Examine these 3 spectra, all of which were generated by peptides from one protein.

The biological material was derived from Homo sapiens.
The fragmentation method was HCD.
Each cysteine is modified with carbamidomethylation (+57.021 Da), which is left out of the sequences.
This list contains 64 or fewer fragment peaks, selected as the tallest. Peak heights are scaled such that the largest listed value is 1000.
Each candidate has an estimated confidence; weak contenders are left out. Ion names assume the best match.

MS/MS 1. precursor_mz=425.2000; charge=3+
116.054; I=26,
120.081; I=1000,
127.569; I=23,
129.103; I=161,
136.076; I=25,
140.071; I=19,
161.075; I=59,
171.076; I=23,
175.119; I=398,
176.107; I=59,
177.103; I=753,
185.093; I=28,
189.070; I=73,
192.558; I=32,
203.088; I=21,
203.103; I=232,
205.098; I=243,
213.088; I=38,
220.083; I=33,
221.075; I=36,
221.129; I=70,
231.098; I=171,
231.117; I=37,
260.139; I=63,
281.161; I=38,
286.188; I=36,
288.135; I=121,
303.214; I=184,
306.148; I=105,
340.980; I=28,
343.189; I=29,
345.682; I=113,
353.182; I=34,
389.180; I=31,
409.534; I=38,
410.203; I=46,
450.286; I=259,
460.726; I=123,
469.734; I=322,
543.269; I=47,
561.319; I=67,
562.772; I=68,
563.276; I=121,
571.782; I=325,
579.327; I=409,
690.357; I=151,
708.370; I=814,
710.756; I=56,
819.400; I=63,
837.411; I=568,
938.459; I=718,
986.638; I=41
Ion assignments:
y1 175.119
y2 303.214
y3 450.286
y4 579.327
y5 708.370
y6 837.411
y7 938.459
y7++ 469.734
y8++ 543.269
y9++ 571.782
b2 189.070
y2-NH3 286.188
y4-H2O 561.319
y4-H2O++ 281.161
y5-H2O 690.357
y5-H2O++ 345.682
y6-H2O 819.400
y6-H2O++ 410.203
y7-H2O++ 460.726
y9-H2O++ 562.772
a2 161.075
int. GF-CO 177.103
int. TE-CO 203.103
int. GF 205.098
int. TE-H2O 213.088
int. TE 231.098
int. GFT-H2O 288.135
int. GFT 306.148
imm. F 120.081
First choice: MGFTEEEFKR
How sure: very likely, 90%

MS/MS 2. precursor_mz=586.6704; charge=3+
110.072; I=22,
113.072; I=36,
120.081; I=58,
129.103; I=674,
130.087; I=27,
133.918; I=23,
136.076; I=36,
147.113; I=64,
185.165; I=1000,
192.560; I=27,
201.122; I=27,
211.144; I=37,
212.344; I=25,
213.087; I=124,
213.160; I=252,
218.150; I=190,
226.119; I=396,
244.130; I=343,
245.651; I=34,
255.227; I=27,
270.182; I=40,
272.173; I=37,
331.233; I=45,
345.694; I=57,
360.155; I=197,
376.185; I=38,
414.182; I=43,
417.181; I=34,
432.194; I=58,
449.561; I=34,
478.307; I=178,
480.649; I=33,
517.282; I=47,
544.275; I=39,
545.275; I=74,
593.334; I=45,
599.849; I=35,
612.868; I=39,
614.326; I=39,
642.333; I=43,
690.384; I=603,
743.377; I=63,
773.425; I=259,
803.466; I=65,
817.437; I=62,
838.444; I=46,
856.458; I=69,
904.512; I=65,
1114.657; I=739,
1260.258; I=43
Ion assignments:
y1 147.113
y2 218.150
y3 331.233
y4 478.307
y5 593.334
y6 690.384
y6++ 345.694
y7 803.466
y8 904.512
y10 1114.657
y14++ 773.425
b2 213.160
b3 270.182
y1-H2O 129.103
y1-NH3 130.087
y2-NH3 201.122
y11-H2O++ 612.868
a2 185.165
int. PL 211.144
int. PD 213.087
int. DK 244.130
int. PDF 360.155
int. DFL 376.185
int. IGMD 417.181
int. GMDK 432.194
int. PDFLA 544.275
imm. F 120.081
First choice: VIGMDKPLTLPDFLAK
How sure: near certain, 99%

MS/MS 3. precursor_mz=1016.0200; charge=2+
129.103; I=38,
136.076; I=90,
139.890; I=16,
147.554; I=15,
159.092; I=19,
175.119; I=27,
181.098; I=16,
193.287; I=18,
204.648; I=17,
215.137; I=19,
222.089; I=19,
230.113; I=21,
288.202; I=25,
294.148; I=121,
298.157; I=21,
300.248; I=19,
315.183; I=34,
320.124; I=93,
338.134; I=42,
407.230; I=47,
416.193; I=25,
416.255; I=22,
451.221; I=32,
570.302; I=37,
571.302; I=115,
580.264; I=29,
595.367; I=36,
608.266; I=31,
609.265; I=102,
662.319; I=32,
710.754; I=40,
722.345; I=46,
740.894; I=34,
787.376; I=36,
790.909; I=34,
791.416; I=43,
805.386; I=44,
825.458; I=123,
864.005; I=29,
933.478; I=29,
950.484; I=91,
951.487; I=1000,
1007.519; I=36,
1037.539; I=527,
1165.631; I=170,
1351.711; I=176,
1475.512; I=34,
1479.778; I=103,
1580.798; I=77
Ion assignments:
y1 175.119
y2 288.202
y5 595.367
y7 825.458
y9 1037.539
y10 1165.631
y11 1351.711
y13 1479.778
y14 1580.798
y14++ 790.909
b3 338.134
b4 451.221
b14++ 787.376
b3-H2O 320.124
b7-H2O 662.319
precursor-NH3++ 1007.519
int. TGA 230.113
int. WK 315.183
int. TGAW 416.193
imm. Y 136.076
imm. W 159.092
y14++ 13C 791.416
First choice: SSYLTGAWKPDTEHAVIR
How sure: near certain, 99%

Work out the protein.
Adenosine deaminase (ADA, P00813).

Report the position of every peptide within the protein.
VIGMDKPLTLPDFLAK (49-64), SSYLTGAWKPDTEHAVIR (265-282), MGFTEEEFKR (315-324).

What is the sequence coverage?
They account for 44 of the protein's 363 residues (12%).